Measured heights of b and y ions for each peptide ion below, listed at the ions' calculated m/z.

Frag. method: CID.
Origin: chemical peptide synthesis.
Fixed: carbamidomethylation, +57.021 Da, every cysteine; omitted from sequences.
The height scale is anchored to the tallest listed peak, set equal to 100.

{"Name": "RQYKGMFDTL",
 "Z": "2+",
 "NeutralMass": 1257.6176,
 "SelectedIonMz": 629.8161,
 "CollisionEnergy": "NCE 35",
 "productMz": [233.15, 285.17, 317.18, 348.18, 406.20, 448.23, 456.23, 495.24, 513.74, 551.77, 564.27, 576.33, 633.35, 683.31, 764.39, 811.40, 911.46, 974.47, 1026.48, 1102.52, 1127.53],
 "int": [7, 8, 1, 2, 1, 21, 14, 6, 100, 1, 44, 36, 1, 2, 28, 4, 18, 3, 17, 1, 1],
 "label": ["y2", "b2", "b5²⁺", "y3", "y7²⁺", "b3", "b7²⁺", "y4", "b8²⁺", "y9²⁺", "b9²⁺", "b4", "b5", "y6", "b6", "y7", "b7", "y8", "b8", "y9", "b9"]}

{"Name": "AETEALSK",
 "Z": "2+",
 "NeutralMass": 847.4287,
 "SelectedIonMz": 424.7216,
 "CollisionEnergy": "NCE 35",
 "productMz": [147.11, 201.09, 234.14, 274.16, 302.13, 324.68, 347.23, 389.20, 418.27, 431.18, 502.21, 547.31, 615.30, 648.36, 702.33, 777.40],
 "int": [3, 37, 5, 1, 7, 2, 12, 7, 41, 1, 1, 9, 4, 100, 2, 1],
 "label": ["y1", "b2", "y2", "y5²⁺", "b3", "y6²⁺", "y3", "y7²⁺", "y4", "b4", "b5", "y5", "b6", "y6", "b7", "y7"]}

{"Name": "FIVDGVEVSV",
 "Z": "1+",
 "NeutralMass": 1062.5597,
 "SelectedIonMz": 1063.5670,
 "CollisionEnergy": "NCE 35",
 "productMz": [304.19, 360.23, 433.23, 475.26, 532.28, 532.30, 589.32, 631.34, 704.35, 760.39, 803.41, 859.46, 916.50, 946.49],
 "int": [1, 1, 1, 3, 8, 8, 2, 18, 5, 57, 7, 100, 1, 36],
 "label": ["y3", "b3", "y4", "b4", "b5", "y5", "y6", "b6", "y7", "b7", "y8", "b8", "y9", "b9"]}

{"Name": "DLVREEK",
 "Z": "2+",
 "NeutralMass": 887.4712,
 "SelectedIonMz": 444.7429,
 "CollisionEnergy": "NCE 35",
 "productMz": [147.11, 229.12, 276.16, 281.15, 307.17, 328.19, 330.69, 387.23, 405.20, 484.29, 561.30, 613.33, 660.37, 742.37, 773.45],
 "int": [9, 14, 35, 1, 1, 3, 14, 100, 6, 6, 15, 93, 31, 46, 1],
 "label": ["y1", "b2", "y2", "y4²⁺", "b5²⁺", "b3", "y5²⁺", "y6²⁺", "y3", "b4", "y4", "b5", "y5", "b6", "y6"]}

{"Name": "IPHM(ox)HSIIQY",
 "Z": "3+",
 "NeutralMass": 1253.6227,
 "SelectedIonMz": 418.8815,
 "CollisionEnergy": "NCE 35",
 "productMz": [174.61, 182.08, 211.14, 248.12, 310.14, 316.65, 348.20, 360.17, 380.70, 416.71, 423.22, 454.22, 473.25, 495.24, 536.31, 537.28, 571.28, 623.34, 632.30, 719.33, 760.40, 832.41, 945.50],
 "int": [1, 13, 1, 1, 1, 1, 1, 1, 1, 1, 1, 1, 23, 1, 1, 100, 1, 1, 1, 1, 1, 1, 1],
 "label": ["b3²⁺", "y1", "b2", "b4²⁺", "y2", "b5²⁺", "b3", "b6²⁺", "y6²⁺", "b7²⁺", "y3", "y7²⁺", "b8²⁺", "b4", "y4", "b9²⁺", "y9²⁺", "y5", "b5", "b6", "y6", "b7", "b8"]}